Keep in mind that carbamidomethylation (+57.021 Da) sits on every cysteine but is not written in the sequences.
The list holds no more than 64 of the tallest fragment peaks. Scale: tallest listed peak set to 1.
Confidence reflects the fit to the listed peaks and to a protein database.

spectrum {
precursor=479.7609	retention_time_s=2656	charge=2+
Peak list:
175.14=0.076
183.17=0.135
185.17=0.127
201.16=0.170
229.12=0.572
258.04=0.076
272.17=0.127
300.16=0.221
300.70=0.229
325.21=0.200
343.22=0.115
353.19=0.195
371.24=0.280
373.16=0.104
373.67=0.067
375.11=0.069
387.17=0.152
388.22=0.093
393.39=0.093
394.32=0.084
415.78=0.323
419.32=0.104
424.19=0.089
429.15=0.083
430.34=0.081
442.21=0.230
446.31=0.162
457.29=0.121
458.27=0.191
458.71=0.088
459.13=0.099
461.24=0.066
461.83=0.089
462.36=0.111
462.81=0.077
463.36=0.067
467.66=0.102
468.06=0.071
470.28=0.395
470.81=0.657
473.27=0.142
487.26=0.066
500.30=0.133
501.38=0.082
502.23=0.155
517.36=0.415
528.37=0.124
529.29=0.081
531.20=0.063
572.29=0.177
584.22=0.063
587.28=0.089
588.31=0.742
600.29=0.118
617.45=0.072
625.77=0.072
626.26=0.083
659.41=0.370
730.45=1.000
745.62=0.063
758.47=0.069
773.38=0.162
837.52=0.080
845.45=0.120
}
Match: LDAAAAALDK
Assignment confidence: high, 99%
Matched intensity: 52%
Cleavages seen: 7 of 9
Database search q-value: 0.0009
Protein's organism: Prymnesium parvum
Neutral mass: 957.507 Da
Fragment matches: y3 +LDK at 375.11; y4 +A at 446.31; y5 +A at 517.36; y6 +A at 588.31; y7 +A at 659.41; y8 +A at 730.45; y9 +D at 845.45; b2 +LD at 229.12; b3 +A at 300.16; b4 +A at 371.24; b5 +A at 442.21; b7 +AA at 584.22; y5-17 at 500.30; b4-18 at 353.19; b5-18 at 424.19; a2 at 201.16; a3 at 272.17; a4 at 343.22; precursor-18^2 at 470.81

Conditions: Organism: Prymnesium parvum. Experimental condition: strain: 12B1; material: lyophilized cell pellet; extract: tryptic peptides (urea/SDS lysate). Cleaved with trypsin. Acquisition: CID on Orbitrap Fusion. Fragment tolerance: 0.5 m/z.